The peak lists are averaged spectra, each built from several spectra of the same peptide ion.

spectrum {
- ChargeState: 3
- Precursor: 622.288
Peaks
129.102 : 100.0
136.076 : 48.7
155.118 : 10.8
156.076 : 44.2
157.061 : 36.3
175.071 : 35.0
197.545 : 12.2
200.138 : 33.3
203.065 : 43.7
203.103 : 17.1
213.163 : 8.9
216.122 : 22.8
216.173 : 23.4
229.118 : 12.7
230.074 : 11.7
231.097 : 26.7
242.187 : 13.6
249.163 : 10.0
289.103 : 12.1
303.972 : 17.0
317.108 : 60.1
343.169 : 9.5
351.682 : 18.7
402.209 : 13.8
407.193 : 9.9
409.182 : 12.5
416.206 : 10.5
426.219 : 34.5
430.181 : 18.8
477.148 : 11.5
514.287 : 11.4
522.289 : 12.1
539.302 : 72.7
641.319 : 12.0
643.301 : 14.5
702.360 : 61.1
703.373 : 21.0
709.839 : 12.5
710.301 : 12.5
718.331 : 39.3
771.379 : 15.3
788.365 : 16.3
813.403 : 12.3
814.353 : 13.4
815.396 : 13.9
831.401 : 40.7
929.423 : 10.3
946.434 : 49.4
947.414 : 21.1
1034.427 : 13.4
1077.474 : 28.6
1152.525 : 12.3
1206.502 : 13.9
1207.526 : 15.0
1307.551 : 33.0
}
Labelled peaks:
* 136.076 = imm. Y
* 156.076 = y1
* 175.071 = a2
* 203.065 = b2
* 203.103 = int(TE-CO)
* 230.074 = int(DN)
* 231.097 = int(TE)
* 242.187 = int(LK)
* 317.108 = b3
* 343.169 = y5-NH3²⁺
* 351.682 = y5²⁺
* 416.206 = y6²⁺
* 426.219 = y3
* 539.302 = y4
* 641.319 = b6-H2O
* 702.360 = y5
* 703.373 = y5 M+1
* 718.331 = y11²⁺
* 788.365 = b7
* 813.403 = y6-H2O
* 831.401 = y6
* 946.434 = y7
* 1034.427 = b9
* 1077.474 = y8
* 1206.502 = y9
* 1307.551 = y10
Best match: SDNLKTEMDEYIRNH
Probability: 99%
Modifications: none; Theoretical neutral mass: 1863.8421 Da; Protein match: PTS system glucose-specific EIICB component (ptsG, P69786); Location: 463-477

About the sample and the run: Organism: Escherichia coli. Peptides were fragmented with HCD.